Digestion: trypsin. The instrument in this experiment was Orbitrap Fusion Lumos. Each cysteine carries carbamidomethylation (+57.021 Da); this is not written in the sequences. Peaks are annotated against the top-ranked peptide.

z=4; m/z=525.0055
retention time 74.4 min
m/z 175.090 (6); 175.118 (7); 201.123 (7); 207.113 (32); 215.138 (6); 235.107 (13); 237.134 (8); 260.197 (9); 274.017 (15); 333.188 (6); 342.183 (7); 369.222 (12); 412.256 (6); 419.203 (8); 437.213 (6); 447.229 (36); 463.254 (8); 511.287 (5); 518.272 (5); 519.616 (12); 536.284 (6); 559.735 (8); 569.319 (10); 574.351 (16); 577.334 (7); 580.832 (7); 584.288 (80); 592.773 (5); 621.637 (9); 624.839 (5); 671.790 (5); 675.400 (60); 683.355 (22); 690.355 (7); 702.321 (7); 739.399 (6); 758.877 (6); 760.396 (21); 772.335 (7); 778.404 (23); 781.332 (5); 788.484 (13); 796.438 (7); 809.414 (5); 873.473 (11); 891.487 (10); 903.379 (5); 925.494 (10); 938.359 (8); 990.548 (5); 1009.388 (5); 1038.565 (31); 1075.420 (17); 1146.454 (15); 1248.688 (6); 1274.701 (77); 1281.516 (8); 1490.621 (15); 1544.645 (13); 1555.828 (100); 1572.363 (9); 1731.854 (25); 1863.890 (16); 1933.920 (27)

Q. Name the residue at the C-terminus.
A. Lysine, K.

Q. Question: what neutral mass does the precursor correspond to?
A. Subtract 1.00728 from the m/z and multiply the result by 4: 2095.993 Da.

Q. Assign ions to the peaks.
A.
a2: 207.113
b2: 235.107
y2: 260.197
y6: 574.351
y17^3: 621.637
y12^2: 624.839
y7: 675.400
y13^2: 690.355
y14^2: 758.877
y8: 788.484
y15^2: 809.414
y12: 1248.688
y16: 1731.854
y18: 1933.920

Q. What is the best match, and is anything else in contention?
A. YAMNTHMHADHITGSGLLK 99%
Probably mixed in: EGIHVLEIVHNTGR, charge 3, m/z 525.29; its peaks: y1 175.118, y3 333.188, b4 437.213, y4 447.229, b5 536.284, y5 584.288, y6 683.355, b7 778.404, y7 796.438, b8 891.487, y9 1038.565